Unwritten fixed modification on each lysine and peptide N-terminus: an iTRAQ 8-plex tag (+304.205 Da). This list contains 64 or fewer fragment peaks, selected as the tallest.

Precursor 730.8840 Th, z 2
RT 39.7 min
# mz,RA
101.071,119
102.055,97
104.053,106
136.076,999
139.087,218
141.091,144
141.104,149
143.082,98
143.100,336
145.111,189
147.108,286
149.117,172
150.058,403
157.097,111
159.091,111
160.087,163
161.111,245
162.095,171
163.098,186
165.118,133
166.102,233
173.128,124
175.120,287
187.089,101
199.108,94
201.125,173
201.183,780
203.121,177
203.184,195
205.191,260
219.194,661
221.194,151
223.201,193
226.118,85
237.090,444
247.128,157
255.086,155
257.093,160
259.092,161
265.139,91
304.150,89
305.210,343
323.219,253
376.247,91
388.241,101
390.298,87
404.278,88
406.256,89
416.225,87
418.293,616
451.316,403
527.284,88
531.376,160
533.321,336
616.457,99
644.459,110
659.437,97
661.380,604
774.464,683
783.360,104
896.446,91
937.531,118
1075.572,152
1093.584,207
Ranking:
* IDQLYSSISM	0.99
Precursor error: -0.1 ppm
Intensity explained: 36%
Backbone bonds with an ion: 7 of 9
Protein: Long-chain-fatty-acid--CoA ligase (A0A3Q1G7D1)
Position in protein: 713-722
Species: Acanthochromis polyacanthus
Marked peaks: Y immonium at 136.076; b4 at 774.464; b1 at 418.293; b3 at 661.380; y2 at 237.090; y1 at 150.058; whole tag at 305.210; b2 at 533.321; b7-H2O at 1093.584; Q immonium at 101.071; b5 at 937.531; M immonium at 104.053; a1 at 390.298

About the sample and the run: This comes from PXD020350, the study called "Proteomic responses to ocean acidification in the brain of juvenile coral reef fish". The analysed material came from Acanthochromis polyacanthus. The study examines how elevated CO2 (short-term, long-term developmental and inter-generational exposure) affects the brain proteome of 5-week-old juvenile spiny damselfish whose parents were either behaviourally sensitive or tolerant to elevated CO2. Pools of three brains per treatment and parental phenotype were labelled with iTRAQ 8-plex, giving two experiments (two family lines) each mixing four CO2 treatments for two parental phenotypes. The sample: material: whole brain; time: juvenile, 5 weeks old; extract: protein, tryptic peptides, SCX fractionated; mixed channels: control and elevated CO2 (short-term, long-term, inter-generational) for sensitive and tolerant parental phenotypes. Peptides were generated by digestion with trypsin. Data were collected on Q Exactive HF.